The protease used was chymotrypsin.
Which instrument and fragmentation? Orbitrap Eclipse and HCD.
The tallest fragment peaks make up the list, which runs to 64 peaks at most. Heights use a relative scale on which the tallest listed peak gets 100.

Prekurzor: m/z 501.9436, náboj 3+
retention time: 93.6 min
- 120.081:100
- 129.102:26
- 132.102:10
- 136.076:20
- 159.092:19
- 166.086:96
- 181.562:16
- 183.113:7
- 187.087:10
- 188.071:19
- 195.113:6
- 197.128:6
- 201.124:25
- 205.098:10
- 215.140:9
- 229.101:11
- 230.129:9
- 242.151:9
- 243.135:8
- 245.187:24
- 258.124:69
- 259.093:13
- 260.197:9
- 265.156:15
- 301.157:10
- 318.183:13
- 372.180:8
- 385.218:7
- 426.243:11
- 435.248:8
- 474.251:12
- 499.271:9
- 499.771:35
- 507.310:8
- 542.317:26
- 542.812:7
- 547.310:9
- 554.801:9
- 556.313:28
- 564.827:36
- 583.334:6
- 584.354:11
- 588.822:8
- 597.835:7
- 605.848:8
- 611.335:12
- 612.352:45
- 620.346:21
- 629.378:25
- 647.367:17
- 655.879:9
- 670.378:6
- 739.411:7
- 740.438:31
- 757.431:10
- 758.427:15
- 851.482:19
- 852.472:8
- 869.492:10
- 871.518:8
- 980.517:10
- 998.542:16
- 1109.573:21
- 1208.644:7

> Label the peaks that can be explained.
166.086 [y1], 265.156 [y2], 385.218 [b3], 499.271 [b4], 612.352 [b5], 740.438 [b6], 869.492 [b7], 435.248 [b7^2], 998.542 [b8], 499.771 [b8^2], 556.313 [b9^2], 620.346 [b10^2], 851.482 [b7-H2O], 852.472 [b7-NH3], 426.243 [b7-H2O^2], 980.517 [b8-H2O], 547.310 [b9-H2O^2], 611.335 [b10-H2O^2], 201.124 [a2], 584.354 [a5], 215.140 [int. EL-CO], 242.151 [int. LQ], 243.135 [int. EL], 259.093 [int. EE], 372.180 [int. EEL], 120.081 [immonium F]

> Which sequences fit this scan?
DIRNLKEELQVF (secure, 99%)

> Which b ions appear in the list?
b3, b4, b5, b6, b7, b8, b9 and b10.

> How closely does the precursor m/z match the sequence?
The theoretical m/z is 501.9437, which gives an error of -0.2 ppm.

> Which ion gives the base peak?
mz=120.081; ion=immonium F; description=the immonium ion of phenylalanine